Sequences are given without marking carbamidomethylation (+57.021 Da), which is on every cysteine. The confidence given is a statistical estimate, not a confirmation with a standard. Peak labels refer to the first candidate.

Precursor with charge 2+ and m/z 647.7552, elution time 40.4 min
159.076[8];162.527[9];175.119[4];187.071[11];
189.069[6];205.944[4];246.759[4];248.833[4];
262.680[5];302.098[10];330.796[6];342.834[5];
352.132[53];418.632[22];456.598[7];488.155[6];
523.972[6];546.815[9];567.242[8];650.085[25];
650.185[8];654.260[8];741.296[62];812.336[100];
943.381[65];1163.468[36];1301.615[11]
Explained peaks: {"y1 +R": 175.119, "y4 +CMT": 567.242, "y5 +S": 654.260, "y6 +S": 741.296, "y7 +A": 812.336, "y8 +M": 943.381, "y10 +GY": 1163.468, "b2 +MG": 189.069, "b3 +Y": 352.132, "internal AS": 159.076}
Hits:
#1 MGYMASSCMTR, 99%
PTMs: only the fixed ones | Theoretical neutral mass: 1293.4974 Da | Cleavages seen: 8 of 10 | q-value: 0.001 | Residues whose order the peaks leave open: C8-T10

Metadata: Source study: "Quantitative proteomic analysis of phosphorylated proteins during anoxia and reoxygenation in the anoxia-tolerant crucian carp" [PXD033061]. Derived from Carassius carassius. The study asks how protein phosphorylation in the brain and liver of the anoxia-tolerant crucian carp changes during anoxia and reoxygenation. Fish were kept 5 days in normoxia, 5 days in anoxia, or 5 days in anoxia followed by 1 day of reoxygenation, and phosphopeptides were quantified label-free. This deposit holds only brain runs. The sample: material: brain; extract: phosphopeptides (TiO2 enrichment). The proteins underwent trypsin digestion. Measured on Q Exactive.